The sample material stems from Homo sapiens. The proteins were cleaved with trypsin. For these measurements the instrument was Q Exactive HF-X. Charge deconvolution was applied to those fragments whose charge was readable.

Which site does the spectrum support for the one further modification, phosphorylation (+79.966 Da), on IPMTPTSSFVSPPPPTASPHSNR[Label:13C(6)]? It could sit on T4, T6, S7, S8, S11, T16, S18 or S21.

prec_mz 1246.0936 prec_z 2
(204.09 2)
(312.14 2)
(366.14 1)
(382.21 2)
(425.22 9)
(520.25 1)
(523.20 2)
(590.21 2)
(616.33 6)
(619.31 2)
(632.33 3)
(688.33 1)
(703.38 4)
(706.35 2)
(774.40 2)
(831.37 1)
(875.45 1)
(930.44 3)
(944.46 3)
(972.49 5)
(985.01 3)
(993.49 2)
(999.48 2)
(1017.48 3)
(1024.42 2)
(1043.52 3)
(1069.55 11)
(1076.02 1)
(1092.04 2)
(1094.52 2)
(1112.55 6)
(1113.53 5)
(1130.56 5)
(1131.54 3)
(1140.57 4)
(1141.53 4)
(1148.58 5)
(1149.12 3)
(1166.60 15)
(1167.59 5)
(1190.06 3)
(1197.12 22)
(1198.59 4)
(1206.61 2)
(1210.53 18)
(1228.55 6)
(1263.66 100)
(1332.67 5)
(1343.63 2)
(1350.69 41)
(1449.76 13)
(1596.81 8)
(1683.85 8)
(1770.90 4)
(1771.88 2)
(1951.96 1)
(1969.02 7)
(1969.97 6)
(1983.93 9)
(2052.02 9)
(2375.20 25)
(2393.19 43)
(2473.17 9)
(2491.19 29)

Localization to T4 is in line with b4 at 523.20 and y19++ at 985.01; localization to T6 is not. T4 fits b4 at 523.20, y19++ at 985.01 and y17 at 1770.90; the alternative, S7, fails to. ion(s): y19++ at 985.01, y16 at 1683.85 and y17 at 1770.90 | fits: T4 | does not fit: S8. So it is T4: IPMT[Phospho]PTSSFVSPPPPTASPHSNR[Label:13C(6)].

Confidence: 99%
Peak annotations: 382.21: y3 | 425.22: b4-H3PO4 | 523.20: b4 | 616.33: y5 | 619.31: int(PTSSFV) | 632.33: y12++ | 774.40: y7 | 875.45: y8 | 944.46: b9-H3PO4 | 972.49: y9 | 985.01: y19++ | 1024.42: b9-H2O | 1043.52: b10-H3PO4 | 1069.55: y10 | 1092.04: y21-H3PO4++ | 1130.56: b11-H3PO4 | 1140.57: y22-H3PO4++ | 1148.58: y11-H2O | 1166.60: y11 | 1197.12: prec-H3PO4++ | 1210.53: b11-H2O | 1263.66: y12 | 1332.67: y13-H2O | 1350.69: y13 | 1449.76: y14 | 1596.81: y15 | 1683.85: y16 | 1770.90: y17 | 1951.96: y19-NH3 | 2052.02: y20-H3PO4 | 2491.19: prec